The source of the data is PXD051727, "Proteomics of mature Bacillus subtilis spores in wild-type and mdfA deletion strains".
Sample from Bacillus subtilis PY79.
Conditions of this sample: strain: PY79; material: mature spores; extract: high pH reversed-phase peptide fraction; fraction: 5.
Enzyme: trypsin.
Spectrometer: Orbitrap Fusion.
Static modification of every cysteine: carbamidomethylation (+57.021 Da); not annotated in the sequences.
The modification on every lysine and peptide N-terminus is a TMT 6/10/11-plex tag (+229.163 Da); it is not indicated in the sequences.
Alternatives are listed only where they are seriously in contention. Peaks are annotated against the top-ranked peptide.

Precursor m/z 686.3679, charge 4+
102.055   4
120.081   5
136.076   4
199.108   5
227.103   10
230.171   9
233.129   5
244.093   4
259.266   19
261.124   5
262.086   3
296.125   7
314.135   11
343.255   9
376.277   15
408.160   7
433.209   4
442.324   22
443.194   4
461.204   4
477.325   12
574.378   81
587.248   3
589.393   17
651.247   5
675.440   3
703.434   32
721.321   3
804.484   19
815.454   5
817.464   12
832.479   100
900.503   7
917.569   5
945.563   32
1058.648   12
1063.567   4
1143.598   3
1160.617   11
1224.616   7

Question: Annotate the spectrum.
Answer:
376.28 y1 +K
477.33 y2 +T
574.38 y3 +P
817.46 y5 +NE
1224.62 y8 +PYM[+15.9949]
343.26 b1 +L
442.32 b2 +V
589.39 b3 +F
703.43 b4 +N
832.48 b5 +E
945.56 b6 +I
1058.65 b7 +L
900.50 y6-CH4SO
1063.57 y7-CH4SO
1160.62 y8-CH4SO
815.45 b5-NH3
675.44 a4
804.48 a5
917.57 a6
199.11 internal PT
227.10 internal PE
233.13 internal PY-CO
244.09 internal NE
261.12 internal PY
262.09 internal M[+15.9949]N
296.13 internal PES-H2O
314.14 internal PES
408.16 internal PYM[+15.9949]
461.20 internal PESF
651.25 internal PYM[+15.9949]NE
721.32 internal PESFPY
102.06 immonium E
120.08 immonium F
136.08 immonium Y
230.17 cleaved tag

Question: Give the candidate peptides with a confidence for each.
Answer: LVFNEILPESFPYM[+15.9949]NEPTK (99%)

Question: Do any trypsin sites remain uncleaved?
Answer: No missed cleavages.

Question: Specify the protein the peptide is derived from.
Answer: DNA-directed RNA polymerase subunit beta' (rpoC, P37871), residues 565 to 583.

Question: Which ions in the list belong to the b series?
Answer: b1, b2, b3, b4, b5, b6 and b7.

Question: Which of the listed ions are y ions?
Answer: y1, y2, y3, y5 and y8.